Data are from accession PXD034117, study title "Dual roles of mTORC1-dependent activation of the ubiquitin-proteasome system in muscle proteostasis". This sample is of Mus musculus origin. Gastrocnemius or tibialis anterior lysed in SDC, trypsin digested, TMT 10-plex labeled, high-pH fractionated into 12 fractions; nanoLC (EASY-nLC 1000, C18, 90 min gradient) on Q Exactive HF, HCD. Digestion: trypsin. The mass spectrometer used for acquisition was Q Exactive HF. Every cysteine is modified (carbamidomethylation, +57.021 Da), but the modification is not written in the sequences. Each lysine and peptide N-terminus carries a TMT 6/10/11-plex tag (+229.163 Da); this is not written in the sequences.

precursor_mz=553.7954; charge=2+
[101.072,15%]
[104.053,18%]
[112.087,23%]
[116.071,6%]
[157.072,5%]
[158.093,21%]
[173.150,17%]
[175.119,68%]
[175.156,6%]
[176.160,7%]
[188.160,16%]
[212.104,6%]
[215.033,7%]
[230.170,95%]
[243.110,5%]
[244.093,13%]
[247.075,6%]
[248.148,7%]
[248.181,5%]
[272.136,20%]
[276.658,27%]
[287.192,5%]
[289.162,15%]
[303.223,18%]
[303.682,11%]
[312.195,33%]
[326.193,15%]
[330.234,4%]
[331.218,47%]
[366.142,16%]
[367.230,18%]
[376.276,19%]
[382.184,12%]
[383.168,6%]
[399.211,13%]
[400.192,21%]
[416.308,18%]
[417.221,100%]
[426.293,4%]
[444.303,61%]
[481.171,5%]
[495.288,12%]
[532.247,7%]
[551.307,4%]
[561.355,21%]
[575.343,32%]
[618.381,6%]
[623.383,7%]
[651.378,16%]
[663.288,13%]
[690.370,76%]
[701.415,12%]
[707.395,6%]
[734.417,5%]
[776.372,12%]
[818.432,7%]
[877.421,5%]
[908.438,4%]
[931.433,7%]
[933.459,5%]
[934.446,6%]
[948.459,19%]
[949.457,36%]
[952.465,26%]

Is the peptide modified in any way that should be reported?
Nope.

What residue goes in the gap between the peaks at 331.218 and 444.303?
The gap comes to 113.085. The residue that fits is leucine or isoleucine (L/I), residue mass 113.084.

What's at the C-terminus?
That is arginine (R).

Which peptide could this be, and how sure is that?
1. TIMDQNR, probability 0.99

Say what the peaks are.
101.072 -> imm. Q | 104.053 -> imm. M | 112.087 -> imm. R-NH3 | 158.093 -> y1-NH3+ | 175.119 -> y1+ | 230.170 -> tag ion | 243.110 -> internal-QN | 244.093 -> internal-DQ | 247.075 -> internal-MD | 272.136 -> y2-NH3+ | 289.162 -> y2+ | 303.223 -> a1+ | 331.218 -> b1+ | 399.211 -> y3-H2O+ | 400.192 -> y3-NH3+ | 416.308 -> a2+ | 417.221 -> y3+ | 426.293 -> b2-H2O+ | 444.303 -> b2+ | 532.247 -> y4+ | 575.343 -> b3+ | 663.288 -> y5+ | 690.370 -> b4+ | 776.372 -> y6+ | 818.432 -> b5+

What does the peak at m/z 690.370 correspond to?
The ion at m/z 690.370 is b4+, corresponding to the first 4 residues (TIMD), charge 1+.

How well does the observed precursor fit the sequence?
Against the calculated m/z of 553.7949, the error is +0.9 ppm.

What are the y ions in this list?
y1, y2, y3, y4, y5 and y6.